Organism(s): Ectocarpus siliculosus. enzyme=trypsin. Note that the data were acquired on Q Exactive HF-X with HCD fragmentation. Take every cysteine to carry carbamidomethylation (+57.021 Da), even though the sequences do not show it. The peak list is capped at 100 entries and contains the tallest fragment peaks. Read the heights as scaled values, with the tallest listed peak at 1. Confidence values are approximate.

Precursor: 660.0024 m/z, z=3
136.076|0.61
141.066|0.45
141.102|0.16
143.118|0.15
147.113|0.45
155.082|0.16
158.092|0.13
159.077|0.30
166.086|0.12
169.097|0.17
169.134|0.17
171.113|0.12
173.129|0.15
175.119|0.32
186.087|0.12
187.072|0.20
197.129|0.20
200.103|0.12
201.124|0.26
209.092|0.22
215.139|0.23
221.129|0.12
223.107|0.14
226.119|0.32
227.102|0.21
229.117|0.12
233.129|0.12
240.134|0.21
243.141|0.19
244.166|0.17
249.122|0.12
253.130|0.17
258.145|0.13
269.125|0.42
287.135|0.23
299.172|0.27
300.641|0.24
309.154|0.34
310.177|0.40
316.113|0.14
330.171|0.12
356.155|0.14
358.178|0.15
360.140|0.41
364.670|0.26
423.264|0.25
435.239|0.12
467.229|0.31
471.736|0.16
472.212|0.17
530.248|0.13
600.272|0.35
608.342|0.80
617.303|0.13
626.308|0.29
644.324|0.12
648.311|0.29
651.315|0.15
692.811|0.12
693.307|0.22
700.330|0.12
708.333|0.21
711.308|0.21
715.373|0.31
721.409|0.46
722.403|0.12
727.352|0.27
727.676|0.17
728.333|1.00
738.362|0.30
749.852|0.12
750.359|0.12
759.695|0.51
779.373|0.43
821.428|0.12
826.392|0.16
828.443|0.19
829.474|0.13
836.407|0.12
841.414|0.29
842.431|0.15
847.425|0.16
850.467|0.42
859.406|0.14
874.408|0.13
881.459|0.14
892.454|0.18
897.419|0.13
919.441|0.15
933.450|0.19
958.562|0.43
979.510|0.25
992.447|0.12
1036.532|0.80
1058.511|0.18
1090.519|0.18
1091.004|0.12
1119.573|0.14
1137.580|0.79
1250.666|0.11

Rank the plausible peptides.
NKGGDQQLTGEELGQLYK, probability 0.99

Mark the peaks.
mz,ion
136.076,immonium Y
147.113,y1
226.119,b2-NH3
299.172,internal-LGQ
300.641,b6 2+
310.177,y2
316.113,internal-GEE
356.155,b7-NH3 2+
364.670,b7 2+
423.264,y3
471.736,b9 2+
472.212,b5
600.272,b6
608.342,y5
711.308,b7-NH3
728.333,b7
841.414,b8
850.467,y7
979.510,y8
1036.532,y9
1119.573,y10-H2O
1137.580,y10
1250.666,y11

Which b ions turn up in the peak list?
b5, b6, b7, b8 and b9.

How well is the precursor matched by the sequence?
By calculation the m/z is 660.0007, which means an error of +2.5 ppm.

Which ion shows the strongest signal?
The signal at m/z 728.333 corresponds to b7, namely the first 7 residues (NKGGDQQ), charge 1+.

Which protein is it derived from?
phosphopyruvate hydratase (Esi_0349_0004, D7FYQ9), residues 282 to 299.